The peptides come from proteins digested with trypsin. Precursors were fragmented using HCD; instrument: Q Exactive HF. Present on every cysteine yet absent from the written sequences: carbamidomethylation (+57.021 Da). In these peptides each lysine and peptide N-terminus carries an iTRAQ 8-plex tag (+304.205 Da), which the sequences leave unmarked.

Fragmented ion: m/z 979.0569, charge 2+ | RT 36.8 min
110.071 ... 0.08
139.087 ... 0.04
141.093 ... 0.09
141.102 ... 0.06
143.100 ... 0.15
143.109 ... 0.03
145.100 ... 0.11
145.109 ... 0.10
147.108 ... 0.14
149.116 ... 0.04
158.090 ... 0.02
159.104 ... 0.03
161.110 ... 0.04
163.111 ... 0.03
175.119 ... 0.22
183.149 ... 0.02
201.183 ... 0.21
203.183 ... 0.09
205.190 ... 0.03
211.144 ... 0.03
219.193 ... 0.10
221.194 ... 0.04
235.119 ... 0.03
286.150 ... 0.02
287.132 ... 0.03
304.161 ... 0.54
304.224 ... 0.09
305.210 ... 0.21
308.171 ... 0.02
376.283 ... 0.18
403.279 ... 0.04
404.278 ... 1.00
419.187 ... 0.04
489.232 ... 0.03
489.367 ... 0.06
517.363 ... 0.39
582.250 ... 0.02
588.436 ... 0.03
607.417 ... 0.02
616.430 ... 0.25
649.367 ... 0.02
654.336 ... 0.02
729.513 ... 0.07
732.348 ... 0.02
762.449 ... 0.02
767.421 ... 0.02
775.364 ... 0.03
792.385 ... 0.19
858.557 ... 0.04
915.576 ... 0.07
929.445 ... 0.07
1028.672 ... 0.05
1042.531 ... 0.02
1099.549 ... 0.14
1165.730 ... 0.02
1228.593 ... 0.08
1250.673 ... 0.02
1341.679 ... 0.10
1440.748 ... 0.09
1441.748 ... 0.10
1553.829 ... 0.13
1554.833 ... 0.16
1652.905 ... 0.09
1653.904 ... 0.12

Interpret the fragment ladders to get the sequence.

In neutral form, the 2+ precursor at m/z 979.0569 has a mass of 1956.099 Da.

y series read C-terminus first; origin at water plus a proton (19.018):
y1 175.119: +156.101 = R
y2 304.161: +129.042 = E
y3 419.187: +115.026 = D
y4 582.250: +163.063 = Y
y6 792.385: +210.135 = perhaps L/I + P (order unknown)
y7 929.445: +137.060 = H
y8 1042.531: +113.086 = L/I
y9 1099.549: +57.018 = G
y10 1228.593: +129.044 = E
y11 1341.679: +113.086 = L/I
y12 1440.748: +99.069 = V
y13 1553.829: +113.081 = L/I
Delta mass, final y ion to intact peptide (MH+): 403.28 = V with the terminal +304.21

The b series is read from the N-terminus and starts from a proton (1.007):
b1 404.278: +403.271 = V with the terminal +304.21
b2 517.363: +113.085 = L/I
b3 616.430: +99.067 = V
b4 729.513: +113.083 = L/I
b5 858.557: +129.044 = E
b6 915.576: +57.019 = G
b7 1028.672: +113.096 = L/I
b8 1165.730: +137.058 = H

Combined: VLVLEGLH(210.135 Da)YDER. These steps give only the mass of each gap. L is written for L/I.

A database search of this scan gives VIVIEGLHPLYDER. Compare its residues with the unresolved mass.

The gap of 210.135 is PL, calculated 210.137.
Peptide mass: 1956.099 Da (calculated).

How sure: high, 99%
Annotation: 110.07 is H immonium; 158.09 is y1-NH3; 175.12 is y1; 183.15 is int. PL-CO; 211.14 is int. PL; 235.12 is int. HP; 286.15 is y2-H2O; 287.13 is y2-NH3; 304.16 is y2; 305.21 is intact tag; 308.17 is int. GLH; 376.28 is a1; 404.28 is b1; 419.19 is y3; 489.23 is int. PLYD; 489.37 is a2; 517.36 is b2; 582.25 is y4; 588.44 is a3; 616.43 is b3; 729.51 is b4; 775.36 is y6-NH3; 792.39 is y6; 858.56 is b5; 915.58 is b6; 929.45 is y7; 1028.67 is b7; 1042.53 is y8; 1099.55 is y9; 1165.73 is b8; 1228.59 is y10; 1341.68 is y11; 1440.75 is y12; 1441.75 is y12 M+1; 1553.83 is y13; 1554.83 is y13 M+1